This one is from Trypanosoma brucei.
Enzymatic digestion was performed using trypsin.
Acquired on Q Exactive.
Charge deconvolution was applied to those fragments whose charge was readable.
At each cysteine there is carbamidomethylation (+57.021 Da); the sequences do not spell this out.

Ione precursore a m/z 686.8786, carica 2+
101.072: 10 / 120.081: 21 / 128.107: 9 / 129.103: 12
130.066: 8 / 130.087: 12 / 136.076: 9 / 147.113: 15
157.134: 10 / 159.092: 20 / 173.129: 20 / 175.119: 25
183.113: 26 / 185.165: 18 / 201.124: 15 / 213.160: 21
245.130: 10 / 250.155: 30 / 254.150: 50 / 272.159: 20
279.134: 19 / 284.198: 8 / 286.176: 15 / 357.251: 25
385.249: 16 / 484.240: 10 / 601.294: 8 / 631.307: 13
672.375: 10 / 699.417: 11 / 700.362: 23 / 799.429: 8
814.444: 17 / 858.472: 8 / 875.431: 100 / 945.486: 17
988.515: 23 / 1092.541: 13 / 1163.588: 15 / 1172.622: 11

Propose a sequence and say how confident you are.
VTAIIPFFSYSK
Conf.: 0.99

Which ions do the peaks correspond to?
imm(F) = 120.081, y1-H2O = 129.103, y1-NH3 = 130.087, imm(Y) = 136.076, y1 = 147.113, a2 = 173.129, b2-H2O = 183.113, b2 = 201.124, int(PF) = 245.130, b3-H2O = 254.150, b3 = 272.159, int(TAI) = 286.176, a4 = 357.251, b4 = 385.249, y4 = 484.240, y5 = 631.307, y7 = 875.431, y8 = 988.515

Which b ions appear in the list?
b2, b3 and b4.

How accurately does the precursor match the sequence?
The error is -0.9 ppm relative to the theoretical m/z of 686.8792.